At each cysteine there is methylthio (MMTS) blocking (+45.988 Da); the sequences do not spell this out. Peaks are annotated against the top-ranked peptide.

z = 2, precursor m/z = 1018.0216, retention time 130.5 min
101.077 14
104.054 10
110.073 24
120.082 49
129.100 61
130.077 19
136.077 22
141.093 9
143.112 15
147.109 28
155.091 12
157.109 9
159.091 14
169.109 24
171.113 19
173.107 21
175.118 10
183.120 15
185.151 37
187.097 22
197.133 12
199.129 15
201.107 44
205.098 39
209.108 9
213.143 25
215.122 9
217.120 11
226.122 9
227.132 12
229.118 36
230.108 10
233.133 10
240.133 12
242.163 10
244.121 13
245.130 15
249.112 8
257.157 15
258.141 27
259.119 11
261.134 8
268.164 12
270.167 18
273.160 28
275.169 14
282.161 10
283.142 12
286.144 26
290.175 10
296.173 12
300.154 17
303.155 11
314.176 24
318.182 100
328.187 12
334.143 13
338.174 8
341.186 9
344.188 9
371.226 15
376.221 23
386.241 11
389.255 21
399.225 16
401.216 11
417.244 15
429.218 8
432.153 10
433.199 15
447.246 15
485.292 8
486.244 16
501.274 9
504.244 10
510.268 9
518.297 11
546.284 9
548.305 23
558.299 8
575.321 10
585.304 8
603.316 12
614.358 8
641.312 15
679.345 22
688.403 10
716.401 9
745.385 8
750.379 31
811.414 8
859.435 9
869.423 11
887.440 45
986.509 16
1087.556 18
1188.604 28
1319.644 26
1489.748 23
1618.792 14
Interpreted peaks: 275.17 -> y2 | 376.22 -> y3 | 548.31 -> y5 | 679.35 -> y6 | 750.38 -> y7 | 887.44 -> y8 | 986.51 -> y9 | 1087.56 -> y10 | 1188.60 -> y11 | 1319.64 -> y12 | 1489.75 -> y14 | 745.39 -> y14^2+ | 1618.79 -> y15 | 859.44 -> y16^2+ | 205.10 -> b2 | 318.18 -> b3 | 417.24 -> b4 | 603.32 -> b6 | 716.40 -> b7 | 258.14 -> y2-NH3 | 869.42 -> y8-H2O | 585.30 -> b6-H2O | 389.26 -> a4 | 575.32 -> a6 | 688.40 -> a7 | 300.15 -> internal EGL | 334.14 -> internal MTT | 399.23 -> internal GIVE | 104.05 -> M immonium | 110.07 -> H immonium | 120.08 -> F immonium
Candidate: FGIVEGLMTTVHAMTATQK (almost certain)
PTMs: none
Chemical formula: C89H147N23O27S2
Theoretical neutral mass: 2034.0278 Da
Bonds covered: 15 of 18

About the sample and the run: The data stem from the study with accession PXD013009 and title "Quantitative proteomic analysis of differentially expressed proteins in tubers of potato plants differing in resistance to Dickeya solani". This one is from Solanum tuberosum. Sample details: material: tuber tissue. The digestion used trypsin. The instrument was Q Exactive.